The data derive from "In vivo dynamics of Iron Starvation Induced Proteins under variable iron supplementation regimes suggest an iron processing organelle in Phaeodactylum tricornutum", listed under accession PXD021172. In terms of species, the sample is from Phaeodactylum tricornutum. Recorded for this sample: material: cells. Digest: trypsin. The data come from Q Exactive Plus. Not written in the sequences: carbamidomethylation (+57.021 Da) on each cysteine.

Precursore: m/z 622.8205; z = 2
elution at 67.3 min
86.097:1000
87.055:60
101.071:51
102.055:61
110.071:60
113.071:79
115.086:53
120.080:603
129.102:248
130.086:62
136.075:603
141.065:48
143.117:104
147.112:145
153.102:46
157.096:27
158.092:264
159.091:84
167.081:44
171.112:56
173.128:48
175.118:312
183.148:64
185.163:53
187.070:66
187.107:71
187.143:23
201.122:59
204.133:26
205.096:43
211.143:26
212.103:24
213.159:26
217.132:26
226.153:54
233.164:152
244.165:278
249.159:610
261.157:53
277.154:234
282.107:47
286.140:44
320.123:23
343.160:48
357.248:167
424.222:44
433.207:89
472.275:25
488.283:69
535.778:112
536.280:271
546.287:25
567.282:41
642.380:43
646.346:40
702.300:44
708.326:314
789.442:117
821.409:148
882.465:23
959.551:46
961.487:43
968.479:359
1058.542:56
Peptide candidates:
1) YIFLGDFVDR (prob. 50%)
2) YLFLGDFVDR (prob. 50%)
Leucine and isoleucine cannot be told apart here.
Identified fragments, taking the likeliest candidate: {"y1": 175.118, "y4": 536.280, "y6": 708.326, "y7": 821.409, "y8": 968.479, "b2": 277.154, "b3": 424.222, "y1-NH3": 158.092, "a2": 249.159, "internal LG-CO": 143.117, "internal LG": 171.112, "internal IF-CO": 233.164, "internal IF": 261.157, "internal GDF": 320.123, "internal FLGD": 433.207, "Imm-L/I": 86.097, "Imm-F": 120.080, "Imm-Y": 136.075}
Further peaks fit a co-eluting peptide: ADVGLGFLDIPK (2+, m/z 622.85): y1 147.112, b2 187.070, y2 244.165, b3 286.140, b4 343.160, y3 357.248, y4 472.275, y7 789.442, y9 959.551